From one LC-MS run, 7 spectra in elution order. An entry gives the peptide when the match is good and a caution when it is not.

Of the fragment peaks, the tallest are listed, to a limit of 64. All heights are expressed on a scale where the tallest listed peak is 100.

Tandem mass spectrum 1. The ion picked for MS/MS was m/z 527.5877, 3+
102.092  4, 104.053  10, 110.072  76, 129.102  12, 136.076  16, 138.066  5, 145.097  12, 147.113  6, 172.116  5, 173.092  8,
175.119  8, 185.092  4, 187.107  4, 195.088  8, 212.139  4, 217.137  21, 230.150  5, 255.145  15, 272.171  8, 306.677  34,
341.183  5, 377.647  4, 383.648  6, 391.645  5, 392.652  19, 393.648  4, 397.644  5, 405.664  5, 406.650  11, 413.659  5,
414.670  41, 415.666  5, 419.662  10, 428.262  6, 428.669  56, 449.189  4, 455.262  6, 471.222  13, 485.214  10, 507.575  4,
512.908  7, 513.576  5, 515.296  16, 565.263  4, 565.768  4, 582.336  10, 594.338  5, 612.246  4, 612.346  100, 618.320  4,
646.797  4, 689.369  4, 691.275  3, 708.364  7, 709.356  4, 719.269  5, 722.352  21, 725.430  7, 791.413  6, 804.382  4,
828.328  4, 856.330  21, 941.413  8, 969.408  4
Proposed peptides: {"HGGEQTSHIPSGVPR with a sodium ion in place of a proton (+21.982 Da) (unlocalised)": "90%"}
Explained peaks:
102.092  4 <n/a>, 104.053  10 <n/a>, 110.072  76 <imm(H)>, 129.102  12 <n/a>, 136.076  16 <n/a>, 138.066  5 <n/a>, 145.097  12 <n/a>, 147.113  6 <n/a>, 172.116  5 <n/a>, 173.092  8 <n/a>,
175.119  8 <y1>, 185.092  4 <internal-PS>, 187.107  4 <n/a>, 195.088  8 <b2>, 212.139  4 <n/a>, 217.137  21 <n/a>, 230.150  5 <n/a>, 255.145  15 <y2-NH3>, 272.171  8 <y2>, 306.677  34 <y6^2>,
341.183  5 <internal-PSGV>, 377.647  4 <n/a>, 383.648  6 <n/a>, 391.645  5 <n/a>, 392.652  19 <n/a>, 393.648  4 <n/a>, 397.644  5 <n/a>, 405.664  5 <n/a>, 406.650  11 <n/a>, 413.659  5 <n/a>,
414.670  41 <n/a>, 415.666  5 <n/a>, 419.662  10 <b8-H2O^2>, 428.262  6 <y4>, 428.669  56 <b8^2>, 449.189  4 <n/a>, 455.262  6 <n/a>, 471.222  13 <n/a>, 485.214  10 <b9^2>, 507.575  4 <n/a>,
512.908  7 <n/a>, 513.576  5 <n/a>, 515.296  16 <y5>, 565.263  4 <n/a>, 565.768  4 <n/a>, 582.336  10 <n/a>, 594.338  5 <y6-H2O>, 612.246  4 <n/a>, 612.346  100 <y6>, 618.320  4 <n/a>,
646.797  4 <n/a>, 689.369  4 <n/a>, 691.275  3 <a7>, 708.364  7 <n/a>, 709.356  4 <n/a>, 719.269  5 <b7>, 722.352  21 <y14^2>, 725.430  7 <y7>, 791.413  6 <n/a>, 804.382  4 <n/a>,
828.328  4 <n/a>, 856.330  21 <b8>, 941.413  8 <a9>, 969.408  4 <b9>

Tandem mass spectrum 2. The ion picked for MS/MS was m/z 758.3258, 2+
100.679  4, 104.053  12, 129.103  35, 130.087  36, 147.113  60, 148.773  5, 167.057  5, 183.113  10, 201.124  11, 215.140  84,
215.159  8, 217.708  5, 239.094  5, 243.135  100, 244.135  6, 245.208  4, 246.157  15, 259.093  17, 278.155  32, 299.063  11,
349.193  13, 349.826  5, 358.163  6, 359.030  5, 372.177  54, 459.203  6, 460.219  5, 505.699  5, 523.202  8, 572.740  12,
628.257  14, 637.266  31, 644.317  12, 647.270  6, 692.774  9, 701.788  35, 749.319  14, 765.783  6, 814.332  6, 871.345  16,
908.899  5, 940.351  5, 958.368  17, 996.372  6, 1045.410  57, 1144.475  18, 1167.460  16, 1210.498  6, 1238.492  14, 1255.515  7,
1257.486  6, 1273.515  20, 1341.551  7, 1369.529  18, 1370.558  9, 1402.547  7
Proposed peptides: {"IEEVSSGPGC[Carbamidomethyl]EAMK, carrying a sodium ion in place of a proton (+21.982 Da) at an undetermined site": "90%"}
From protein: Fibrinogen alpha chain (LOC106578169, A0A1S3N9Y0)
Explained peaks:
100.679  4 <n/a>, 104.053  12 <imm(M)>, 129.103  35 <y1-H2O>, 130.087  36 <y1-NH3>, 147.113  60 <y1>, 148.773  5 <n/a>, 167.057  5 <n/a>, 183.113  10 <n/a>, 201.124  11 <n/a>, 215.140  84 <a2>,
215.159  8 <n/a>, 217.708  5 <n/a>, 239.094  5 <n/a>, 243.135  100 <b2>, 244.135  6 <n/a>, 245.208  4 <n/a>, 246.157  15 <n/a>, 259.093  17 <internal-EE>, 278.155  32 <y2>, 299.063  11 <n/a>,
349.193  13 <y3>, 349.826  5 <n/a>, 358.163  6 <internal-EEV>, 359.030  5 <n/a>, 372.177  54 <b3>, 459.203  6 <n/a>, 460.219  5 <n/a>, 505.699  5 <n/a>, 523.202  8 <y10^2>, 572.740  12 <y11^2>,
628.257  14 <y12-H2O^2>, 637.266  31 <y12^2>, 644.317  12 <n/a>, 647.270  6 <n/a>, 692.774  9 <y13-H2O^2>, 701.788  35 <y13^2>, 749.319  14 <prec-H2O^2>, 765.783  6 <n/a>, 814.332  6 <y7>, 871.345  16 <y8>,
908.899  5 <n/a>, 940.351  5 <y9-H2O>, 958.368  17 <y9>, 996.372  6 <n/a>, 1045.410  57 <y10>, 1144.475  18 <y11>, 1167.460  16 <b11>, 1210.498  6 <a12>, 1238.492  14 <b12>, 1255.515  7 <y12-H2O>,
1257.486  6 <n/a>, 1273.515  20 <y12>, 1341.551  7 <a13>, 1369.529  18 <b13>, 1370.558  9 <n/a>, 1402.547  7 <y13>

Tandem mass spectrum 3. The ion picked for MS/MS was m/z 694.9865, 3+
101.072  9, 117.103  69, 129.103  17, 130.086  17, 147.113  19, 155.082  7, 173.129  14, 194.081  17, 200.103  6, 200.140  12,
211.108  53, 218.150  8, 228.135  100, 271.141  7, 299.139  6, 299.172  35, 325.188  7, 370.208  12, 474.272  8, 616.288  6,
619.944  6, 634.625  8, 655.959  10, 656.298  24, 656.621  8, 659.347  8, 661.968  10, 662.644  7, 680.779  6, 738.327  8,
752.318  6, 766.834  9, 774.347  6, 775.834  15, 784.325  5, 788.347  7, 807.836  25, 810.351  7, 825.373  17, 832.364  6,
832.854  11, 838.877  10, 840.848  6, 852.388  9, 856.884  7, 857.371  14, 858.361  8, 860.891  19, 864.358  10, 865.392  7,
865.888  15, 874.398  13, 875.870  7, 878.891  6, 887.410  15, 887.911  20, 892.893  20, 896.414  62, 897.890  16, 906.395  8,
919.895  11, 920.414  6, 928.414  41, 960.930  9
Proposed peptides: {"VQAAVGPM[Oxidation]TESLGEGQGQAAK + a calcium ion in place of two protons (+37.947 Da) (site open)": "35%"}
Explained peaks:
101.072  9 <imm(Q)>, 117.103  69 <n/a>, 129.103  17 <y1-H2O>, 130.086  17 <y1-NH3>, 147.113  19 <y1>, 155.082  7 <n/a>, 173.129  14 <n/a>, 194.081  17 <n/a>, 200.103  6 <n/a>, 200.140  12 <a2>,
211.108  53 <b2-NH3>, 218.150  8 <y2>, 228.135  100 <b2>, 271.141  7 <internal-QAA>, 299.139  6 <n/a>, 299.172  35 <b3>, 325.188  7 <internal-AVGP>, 370.208  12 <b4>, 474.272  8 <y5>, 616.288  6 <n/a>,
619.944  6 <n/a>, 634.625  8 <n/a>, 655.959  10 <n/a>, 656.298  24 <n/a>, 656.621  8 <n/a>, 659.347  8 <y7>, 661.968  10 <y20^3>, 662.644  7 <n/a>, 680.779  6 <n/a>, 738.327  8 <n/a>,
752.318  6 <n/a>, 766.834  9 <n/a>, 774.347  6 <n/a>, 775.834  15 <n/a>, 784.325  5 <n/a>, 788.347  7 <n/a>, 807.836  25 <y16^2>, 810.351  7 <n/a>, 825.373  17 <y17-CH4SO^2>, 832.364  6 <n/a>,
832.854  11 <n/a>, 838.877  10 <n/a>, 840.848  6 <n/a>, 852.388  9 <n/a>, 856.884  7 <n/a>, 857.371  14 <y17^2>, 858.361  8 <n/a>, 860.891  19 <y18-CH4SO^2>, 864.358  10 <n/a>, 865.392  7 <n/a>,
865.888  15 <n/a>, 874.398  13 <n/a>, 875.870  7 <n/a>, 878.891  6 <n/a>, 887.410  15 <n/a>, 887.911  20 <n/a>, 892.893  20 <y18^2>, 896.414  62 <y19-CH4SO^2>, 897.890  16 <n/a>, 906.395  8 <n/a>,
919.895  11 <y19-NH3^2>, 920.414  6 <n/a>, 928.414  41 <y19^2>, 960.930  9 <n/a>

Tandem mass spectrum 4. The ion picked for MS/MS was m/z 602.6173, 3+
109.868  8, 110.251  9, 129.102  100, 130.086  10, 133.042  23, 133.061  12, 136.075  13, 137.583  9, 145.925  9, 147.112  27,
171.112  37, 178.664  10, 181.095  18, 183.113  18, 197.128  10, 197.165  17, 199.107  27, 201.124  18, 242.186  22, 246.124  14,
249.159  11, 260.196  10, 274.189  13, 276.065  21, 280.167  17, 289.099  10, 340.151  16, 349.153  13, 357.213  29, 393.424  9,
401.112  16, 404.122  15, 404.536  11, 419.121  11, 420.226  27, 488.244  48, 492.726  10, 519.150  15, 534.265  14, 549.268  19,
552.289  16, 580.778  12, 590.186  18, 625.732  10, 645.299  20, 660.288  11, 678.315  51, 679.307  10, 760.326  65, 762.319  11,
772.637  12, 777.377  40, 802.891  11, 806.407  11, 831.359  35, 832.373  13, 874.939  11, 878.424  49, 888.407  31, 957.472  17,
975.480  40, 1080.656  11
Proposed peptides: {"KIDC[Carbamidomethyl]QDAPTVEEC[Carbamidomethyl]IK": "99%"}
Modified residues: carbamidomethylation on C4 and carbamidomethylation on C13
Molecular formula: C74H124N20O28S2
Error: -1.9 ppm
Explained intensity: 66%
Explained peaks:
109.868  8 <n/a>, 110.251  9 <n/a>, 129.102  100 <y1-H2O>, 130.086  10 <y1-NH3>, 133.042  23 <imm(C(cam))>, 133.061  12 <n/a>, 136.075  13 <n/a>, 137.583  9 <n/a>, 145.925  9 <n/a>, 147.112  27 <y1>,
171.112  37 <internal-PT-CO>, 178.664  10 <n/a>, 181.095  18 <internal-PT-H2O>, 183.113  18 <internal-TV-H2O>, 197.128  10 <n/a>, 197.165  17 <n/a>, 199.107  27 <internal-PT>, 201.124  18 <internal-TV>, 242.186  22 <b2>, 246.124  14 <n/a>,
249.159  11 <n/a>, 260.196  10 <y2>, 274.189  13 <n/a>, 276.065  21 <internal-DC[Carbamidomethyl]>, 280.167  17 <n/a>, 289.099  10 <n/a>, 340.151  16 <n/a>, 349.153  13 <n/a>, 357.213  29 <b3>, 393.424  9 <n/a>,
401.112  16 <internal-EEC[Carbamidomethyl]-H2O>, 404.122  15 <internal-DC[Carbamidomethyl]Q>, 404.536  11 <n/a>, 419.121  11 <internal-EEC[Carbamidomethyl]>, 420.226  27 <y3>, 488.244  48 <y8^2>, 492.726  10 <n/a>, 519.150  15 <internal-DC[Carbamidomethyl]QD>, 534.265  14 <n/a>, 549.268  19 <y4>,
552.289  16 <n/a>, 580.778  12 <n/a>, 590.186  18 <n/a>, 625.732  10 <n/a>, 645.299  20 <b5>, 660.288  11 <n/a>, 678.315  51 <y5>, 679.307  10 <n/a>, 760.326  65 <b6>, 762.319  11 <n/a>,
772.637  12 <n/a>, 777.377  40 <y6>, 802.891  11 <n/a>, 806.407  11 <n/a>, 831.359  35 <b7>, 832.373  13 <n/a>, 874.939  11 <n/a>, 878.424  49 <y7>, 888.407  31 <n/a>, 957.472  17 <y8-H2O>,
975.480  40 <y8>, 1080.656  11 <n/a>

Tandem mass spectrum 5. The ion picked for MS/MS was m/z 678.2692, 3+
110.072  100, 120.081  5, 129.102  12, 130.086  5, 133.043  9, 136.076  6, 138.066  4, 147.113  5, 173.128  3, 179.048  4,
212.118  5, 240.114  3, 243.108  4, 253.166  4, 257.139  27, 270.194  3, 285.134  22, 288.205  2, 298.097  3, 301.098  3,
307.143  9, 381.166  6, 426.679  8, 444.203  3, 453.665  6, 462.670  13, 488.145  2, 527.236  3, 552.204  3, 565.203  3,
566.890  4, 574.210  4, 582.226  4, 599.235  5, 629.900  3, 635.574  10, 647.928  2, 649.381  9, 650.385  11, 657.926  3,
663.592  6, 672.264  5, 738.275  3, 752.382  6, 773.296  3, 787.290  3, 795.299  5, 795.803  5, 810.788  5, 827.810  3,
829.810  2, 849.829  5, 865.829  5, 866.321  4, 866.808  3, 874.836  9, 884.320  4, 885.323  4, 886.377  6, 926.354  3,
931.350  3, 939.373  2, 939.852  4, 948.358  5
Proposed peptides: {"HFNQMLDYTSAENHC[Carbamidomethyl]K, carrying a calcium ion in place of two protons (+37.947 Da) at an undetermined site": "90%"}
From protein: Lectin (LOC106597314, A0A1S3QVR5)
Explained peaks:
110.072  100 <imm(H)>, 120.081  5 <imm(F)>, 129.102  12 <y1-H2O>, 130.086  5 <y1-NH3>, 133.043  9 <imm(C(cam))>, 136.076  6 <imm(Y)>, 138.066  4 <n/a>, 147.113  5 <y1>, 173.128  3 <n/a>, 179.048  4 <n/a>,
212.118  5 <n/a>, 240.114  3 <n/a>, 243.108  4 <internal-NQ>, 253.166  4 <n/a>, 257.139  27 <a2>, 270.194  3 <n/a>, 285.134  22 <b2>, 288.205  2 <n/a>, 298.097  3 <internal-HC[Carbamidomethyl]>, 301.098  3 <n/a>,
307.143  9 <y2>, 381.166  6 <b3-H2O>, 426.679  8 <n/a>, 444.203  3 <y3>, 453.665  6 <b7-H2O^2>, 462.670  13 <b7^2>, 488.145  2 <n/a>, 527.236  3 <b4>, 552.204  3 <n/a>, 565.203  3 <n/a>,
566.890  4 <n/a>, 574.210  4 <n/a>, 582.226  4 <n/a>, 599.235  5 <n/a>, 629.900  3 <n/a>, 635.574  10 <n/a>, 647.928  2 <n/a>, 649.381  9 <n/a>, 650.385  11 <n/a>, 657.926  3 <n/a>,
663.592  6 <n/a>, 672.264  5 <prec-H2O^3>, 738.275  3 <b12^2>, 752.382  6 <n/a>, 773.296  3 <n/a>, 787.290  3 <n/a>, 795.299  5 <b13^2>, 795.803  5 <b13^2 M+1>, 810.788  5 <n/a>, 827.810  3 <n/a>,
829.810  2 <n/a>, 849.829  5 <n/a>, 865.829  5 <y14-H2O^2>, 866.321  4 <y14-NH3^2>, 866.808  3 <n/a>, 874.836  9 <y14^2>, 884.320  4 <n/a>, 885.323  4 <n/a>, 886.377  6 <n/a>, 926.354  3 <n/a>,
931.350  3 <n/a>, 939.373  2 <y15-H2O^2>, 939.852  4 <y15-NH3^2>, 948.358  5 <n/a>

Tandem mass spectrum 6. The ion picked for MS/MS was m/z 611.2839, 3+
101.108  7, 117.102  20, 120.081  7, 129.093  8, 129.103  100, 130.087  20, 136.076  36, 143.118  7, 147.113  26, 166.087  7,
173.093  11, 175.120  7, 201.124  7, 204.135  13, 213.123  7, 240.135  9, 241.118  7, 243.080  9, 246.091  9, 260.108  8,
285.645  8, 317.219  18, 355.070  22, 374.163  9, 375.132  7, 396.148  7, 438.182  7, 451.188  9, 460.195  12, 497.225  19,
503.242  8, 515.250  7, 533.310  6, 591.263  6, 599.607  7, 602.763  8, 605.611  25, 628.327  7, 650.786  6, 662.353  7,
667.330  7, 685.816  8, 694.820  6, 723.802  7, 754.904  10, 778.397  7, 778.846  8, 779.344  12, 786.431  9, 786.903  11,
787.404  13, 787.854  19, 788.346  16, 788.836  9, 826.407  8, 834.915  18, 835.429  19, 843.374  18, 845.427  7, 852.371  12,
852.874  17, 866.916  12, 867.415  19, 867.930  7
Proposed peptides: {"KEADAIAVDGGEVYTAGK + a calcium ion in place of two protons (+37.947 Da) (site open)": "90%"}
Explained peaks:
101.108  7 <a1>, 117.102  20 <n/a>, 120.081  7 <n/a>, 129.093  8 <n/a>, 129.103  100 <y1-H2O>, 130.087  20 <y1-NH3>, 136.076  36 <imm(Y)>, 143.118  7 <n/a>, 147.113  26 <y1>, 166.087  7 <n/a>,
173.093  11 <n/a>, 175.120  7 <n/a>, 201.124  7 <n/a>, 204.135  13 <y2>, 213.123  7 <n/a>, 240.135  9 <b2-H2O>, 241.118  7 <b2-NH3>, 243.080  9 <n/a>, 246.091  9 <n/a>, 260.108  8 <n/a>,
285.645  8 <n/a>, 317.219  18 <n/a>, 355.070  22 <n/a>, 374.163  9 <n/a>, 375.132  7 <n/a>, 396.148  7 <n/a>, 438.182  7 <n/a>, 451.188  9 <y9-H2O^2>, 460.195  12 <y9^2>, 497.225  19 <n/a>,
503.242  8 <n/a>, 515.250  7 <b5>, 533.310  6 <n/a>, 591.263  6 <n/a>, 599.607  7 <n/a>, 602.763  8 <y12^2>, 605.611  25 <prec-NH3^3>, 628.327  7 <b6>, 650.786  6 <y13-NH3^2>, 662.353  7 <n/a>,
667.330  7 <n/a>, 685.816  8 <y14-H2O^2>, 694.820  6 <y14^2>, 723.802  7 <n/a>, 754.904  10 <n/a>, 778.397  7 <n/a>, 778.846  8 <y16-H2O^2>, 779.344  12 <b15^2>, 786.431  9 <n/a>, 786.903  11 <n/a>,
787.404  13 <n/a>, 787.854  19 <y16^2>, 788.346  16 <n/a>, 788.836  9 <n/a>, 826.407  8 <n/a>, 834.915  18 <n/a>, 835.429  19 <n/a>, 843.374  18 <b17^2>, 845.427  7 <n/a>, 852.371  12 <y17^2>,
852.874  17 <y17^2 M+1>, 866.916  12 <n/a>, 867.415  19 <n/a>, 867.930  7 <n/a>

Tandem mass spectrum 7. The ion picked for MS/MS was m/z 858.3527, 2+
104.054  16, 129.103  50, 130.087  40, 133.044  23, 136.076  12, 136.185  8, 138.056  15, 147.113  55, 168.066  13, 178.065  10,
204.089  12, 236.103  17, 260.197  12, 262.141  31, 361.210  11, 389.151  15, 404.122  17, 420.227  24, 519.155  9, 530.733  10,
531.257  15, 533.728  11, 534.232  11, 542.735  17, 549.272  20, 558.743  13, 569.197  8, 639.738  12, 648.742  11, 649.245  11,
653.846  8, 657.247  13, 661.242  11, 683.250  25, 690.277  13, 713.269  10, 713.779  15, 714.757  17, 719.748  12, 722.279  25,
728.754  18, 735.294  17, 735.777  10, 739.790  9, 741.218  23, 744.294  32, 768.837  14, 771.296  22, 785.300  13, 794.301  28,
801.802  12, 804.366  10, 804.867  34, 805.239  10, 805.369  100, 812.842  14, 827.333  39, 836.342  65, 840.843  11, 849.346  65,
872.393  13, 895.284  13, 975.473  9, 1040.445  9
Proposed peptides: {"IDC[Carbamidomethyl]QDAPTVEEC[Carbamidomethyl]IK, carrying a potassium ion in place of a proton (+37.956 Da) at an undetermined site": "90%"}
Explained peaks:
104.054  16 <n/a>, 129.103  50 <y1-H2O>, 130.087  40 <y1-NH3>, 133.044  23 <imm(C(cam))>, 136.076  12 <n/a>, 136.185  8 <n/a>, 138.056  15 <n/a>, 147.113  55 <y1>, 168.066  13 <n/a>, 178.065  10 <n/a>,
204.089  12 <n/a>, 236.103  17 <n/a>, 260.197  12 <y2>, 262.141  31 <n/a>, 361.210  11 <n/a>, 389.151  15 <b3>, 404.122  17 <internal-DC[Carbamidomethyl]Q>, 420.227  24 <y3>, 519.155  9 <n/a>, 530.733  10 <n/a>,
531.257  15 <y4-H2O>, 533.728  11 <n/a>, 534.232  11 <n/a>, 542.735  17 <n/a>, 549.272  20 <y4>, 558.743  13 <n/a>, 569.197  8 <n/a>, 639.738  12 <n/a>, 648.742  11 <n/a>, 649.245  11 <n/a>,
653.846  8 <n/a>, 657.247  13 <n/a>, 661.242  11 <n/a>, 683.250  25 <n/a>, 690.277  13 <n/a>, 713.269  10 <n/a>, 713.779  15 <n/a>, 714.757  17 <n/a>, 719.748  12 <n/a>, 722.279  25 <n/a>,
728.754  18 <n/a>, 735.294  17 <y12-H2O^2>, 735.777  10 <y12-NH3^2>, 739.790  9 <n/a>, 741.218  23 <b6>, 744.294  32 <y12^2>, 768.837  14 <n/a>, 771.296  22 <n/a>, 785.300  13 <n/a>, 794.301  28 <n/a>,
801.802  12 <y13^2>, 804.366  10 <n/a>, 804.867  34 <n/a>, 805.239  10 <n/a>, 805.369  100 <n/a>, 812.842  14 <n/a>, 827.333  39 <n/a>, 836.342  65 <n/a>, 840.843  11 <n/a>, 849.346  65 <prec-H2O^2>,
872.393  13 <n/a>, 895.284  13 <n/a>, 975.473  9 <y8>, 1040.445  9 <n/a>

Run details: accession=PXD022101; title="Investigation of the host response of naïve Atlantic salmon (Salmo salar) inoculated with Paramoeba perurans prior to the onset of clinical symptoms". The sample analysed here came from Salmo salar. The sample: material: blood serum. The digest was prepared with trypsin. Mass spectrometer: Q Exactive. Fragmentation method: HCD.